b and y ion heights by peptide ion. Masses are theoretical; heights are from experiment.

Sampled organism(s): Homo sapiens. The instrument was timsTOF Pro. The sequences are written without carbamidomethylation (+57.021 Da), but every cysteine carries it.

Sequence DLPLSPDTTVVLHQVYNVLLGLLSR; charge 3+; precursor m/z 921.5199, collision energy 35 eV
```
326.171|75.2 "b3"
439.255|52.1 "b4"
488.319|84.3 "y4"
526.287|68.6 "b5"
756.438|100.0 "y13++"
1119.136|56.2 "y20++"
1162.652|62.0 "y21++"
1267.721|97.5 "y23++"
1294.720|14.9 "b24++"
```

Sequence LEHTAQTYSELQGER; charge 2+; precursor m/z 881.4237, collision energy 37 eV
```
243.134|100.0 "b2"
361.183|42.1 "y3"
380.193|47.1 "b3"
481.241|62.2 "b4"
552.278|51.4 "b5"
680.336|41.4 "b6"
1210.570|17.1 "y10"
```

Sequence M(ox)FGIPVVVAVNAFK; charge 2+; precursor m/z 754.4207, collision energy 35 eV
```
295.111|51.6 "b2"
352.133|83.7 "b3"
365.218|23.5 "y3"
465.217|63.0 "b4"
479.261|33.2 "y4"
562.269|16.6 "b5"
578.330|31.2 "y5"
649.367|30.8 "y6"
661.338|25.6 "b6"
748.435|29.1 "y7"
760.406|20.1 "b7"
847.504|61.6 "y8"
859.475|9.7 "b8"
946.572|26.0 "y9"
1043.625|100.0 "y10"
1156.709|9.3 "y11"
1213.730|20.8 "y12"
```

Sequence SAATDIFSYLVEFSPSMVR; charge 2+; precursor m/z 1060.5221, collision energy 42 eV
```
274.187|72.9 "y2"
405.228|67.9 "y3"
446.188|88.6 "b5"
559.272|62.2 "b6"
589.313|67.1 "y5"
676.345|84.3 "y6"
706.341|37.9 "b7"
793.373|100.0 "b8"
823.413|37.9 "y7"
952.456|15.7 "y8"
956.436|65.0 "b9"
1051.524|81.4 "y9"
1069.520|30.7 "b10"
1164.608|7.1 "y10"
1327.672|39.3 "y11"
1414.703|37.9 "y12"
1561.772|24.3 "y13"
```

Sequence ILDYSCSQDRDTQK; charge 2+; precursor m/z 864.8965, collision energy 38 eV
```
376.219|54.5 "y3"
647.347|38.8 "y5"
890.433|58.9 "y7"
977.465|38.8 "y8"
1082.446|35.8 "b9"
1137.495|32.8 "y9"
1224.527|100.0 "y10"
1353.574|56.7 "b11"
```

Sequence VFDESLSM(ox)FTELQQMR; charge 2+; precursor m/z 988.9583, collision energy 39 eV
```
491.214|100.0 "b4"
562.277|88.5 "y4"
578.246|59.8 "b5"
691.330|55.2 "b6"
804.403|80.5 "y6"
905.451|60.9 "y7"
1052.519|79.3 "y8"
1286.587|35.6 "y10"
1415.640|26.4 "b12"
```

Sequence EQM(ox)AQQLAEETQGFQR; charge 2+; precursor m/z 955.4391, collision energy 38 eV
```
303.178|92.3 "y2"
405.144|37.1 "b3"
450.246|49.4 "y3"
476.181|90.6 "b4"
507.267|67.6 "y4"
604.240|100.0 "b5"
635.326|34.1 "y5"
732.298|57.1 "b6"
736.374|76.5 "y6"
845.382|60.0 "b7"
865.416|32.3 "y7"
916.419|14.1 "b8"
994.459|44.1 "y8"
1045.462|14.1 "b9"
1065.496|47.1 "y9"
1174.505|25.9 "b10"
1178.580|38.2 "y10"
1275.552|47.1 "b11"
1403.611|25.9 "b12"
1434.697|30.6 "y12"
1505.734|15.3 "y13"
```

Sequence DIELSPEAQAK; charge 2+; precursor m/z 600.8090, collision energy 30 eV
```
229.118|100.0 "b2"
346.208|84.4 "y3"
358.161|70.2 "b3"
417.246|52.5 "y4"
471.245|58.9 "b4"
546.288|46.1 "y5"
643.341|90.8 "y6"
730.373|75.9 "y7"
843.457|43.3 "y8"
972.500|71.6 "y9"
```